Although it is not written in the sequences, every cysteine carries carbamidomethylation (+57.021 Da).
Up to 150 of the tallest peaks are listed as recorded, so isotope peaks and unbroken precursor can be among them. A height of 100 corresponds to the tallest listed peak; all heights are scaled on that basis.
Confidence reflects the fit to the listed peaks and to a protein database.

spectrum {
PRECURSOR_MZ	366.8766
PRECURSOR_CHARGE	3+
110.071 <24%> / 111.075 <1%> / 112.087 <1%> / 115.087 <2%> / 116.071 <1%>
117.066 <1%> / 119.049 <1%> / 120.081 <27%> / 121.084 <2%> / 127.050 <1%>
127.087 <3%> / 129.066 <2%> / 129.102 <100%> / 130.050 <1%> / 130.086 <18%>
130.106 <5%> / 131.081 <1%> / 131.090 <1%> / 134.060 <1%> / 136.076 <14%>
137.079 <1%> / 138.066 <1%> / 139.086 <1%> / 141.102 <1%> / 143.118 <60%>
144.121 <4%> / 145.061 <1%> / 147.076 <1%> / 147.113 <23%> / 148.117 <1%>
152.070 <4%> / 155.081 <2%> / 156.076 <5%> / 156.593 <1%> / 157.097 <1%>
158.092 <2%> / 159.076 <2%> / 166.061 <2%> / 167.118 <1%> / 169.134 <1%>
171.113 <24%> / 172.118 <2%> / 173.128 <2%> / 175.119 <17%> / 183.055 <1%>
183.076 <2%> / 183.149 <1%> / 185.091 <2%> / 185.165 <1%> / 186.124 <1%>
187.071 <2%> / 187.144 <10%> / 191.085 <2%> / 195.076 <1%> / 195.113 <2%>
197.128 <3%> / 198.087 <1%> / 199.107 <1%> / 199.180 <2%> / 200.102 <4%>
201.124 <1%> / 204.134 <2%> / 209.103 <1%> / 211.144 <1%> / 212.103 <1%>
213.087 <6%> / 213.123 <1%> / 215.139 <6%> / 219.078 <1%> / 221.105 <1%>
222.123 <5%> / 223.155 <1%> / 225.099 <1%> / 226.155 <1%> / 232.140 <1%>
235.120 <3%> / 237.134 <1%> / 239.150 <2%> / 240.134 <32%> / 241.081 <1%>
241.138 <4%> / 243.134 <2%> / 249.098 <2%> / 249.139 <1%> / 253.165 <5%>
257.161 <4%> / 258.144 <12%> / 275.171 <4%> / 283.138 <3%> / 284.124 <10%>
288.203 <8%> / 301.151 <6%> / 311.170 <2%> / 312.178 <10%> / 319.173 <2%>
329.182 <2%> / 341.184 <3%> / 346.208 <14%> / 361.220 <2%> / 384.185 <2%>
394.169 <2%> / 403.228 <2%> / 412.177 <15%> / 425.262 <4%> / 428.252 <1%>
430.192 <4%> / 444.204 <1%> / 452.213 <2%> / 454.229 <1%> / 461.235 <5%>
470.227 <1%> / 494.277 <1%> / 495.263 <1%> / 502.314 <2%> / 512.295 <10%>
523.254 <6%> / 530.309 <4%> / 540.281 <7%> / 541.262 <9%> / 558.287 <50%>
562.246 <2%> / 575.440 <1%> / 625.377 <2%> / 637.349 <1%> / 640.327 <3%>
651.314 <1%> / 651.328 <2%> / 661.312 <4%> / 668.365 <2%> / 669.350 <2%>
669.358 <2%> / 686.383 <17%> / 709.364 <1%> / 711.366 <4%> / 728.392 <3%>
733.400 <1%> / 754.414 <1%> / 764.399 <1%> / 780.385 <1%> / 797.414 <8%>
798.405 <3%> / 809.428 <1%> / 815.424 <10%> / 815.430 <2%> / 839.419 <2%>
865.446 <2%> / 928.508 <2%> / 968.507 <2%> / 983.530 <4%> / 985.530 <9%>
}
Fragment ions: [(147.113, "y1"), (275.171, "y2"), (346.208, "y3"), (461.235, "y4"), (558.287, "y5"), (686.383, "y6"), (815.424, "y7"), (928.508, "y8"), (985.530, "y9"), (171.113, "b2"), (129.102, "y1-H2O"), (130.086, "y1-NH3"), (257.161, "y2-H2O"), (258.144, "y2-NH3"), (329.182, "y3-NH3"), (444.204, "y4-NH3"), (540.281, "y5-H2O"), (541.262, "y5-NH3"), (668.365, "y6-H2O"), (669.358, "y6-NH3"), (797.414, "y7-H2O"), (798.405, "y7-NH3"), (968.507, "y9-NH3"), (143.118, "a2"), (284.124, "PDA internal"), (341.184, "KPD internal"), (428.252, "GLEK internal"), (470.227, "EKPD internal"), (130.106, "y1-H2O M+1"), (131.090, "y1-NH3 M+1"), (144.121, "a2 M+1"), (148.117, "y1 M+1"), (172.118, "b2 M+1")]
ID: LGLEKPDAQK
Estimated confidence: 0.99
Other contenders: nothing close
Modifications: none; Monoisotopic mass: 1097.6081 Da; Precursor mass error: -0.1 ppm; Share of listed intensity explained: 52%; Cleavages seen: 9 of 9; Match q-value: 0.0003; Order not fixed by the main ion series: none

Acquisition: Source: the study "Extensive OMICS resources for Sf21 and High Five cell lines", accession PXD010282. The study covers Spodoptera frugiperda and Trichoplusia ni. Recorded for this sample: strain: Sf21; material: cells; extract: tryptic peptides, high pH reversed-phase prefractionated; method: MaxQuant Andromeda peak list, HCD FTMS. Proteolytic enzyme: trypsin. The peak lists were processed by MaxQuant, which moves fragments of known charge to their 1+ m/z.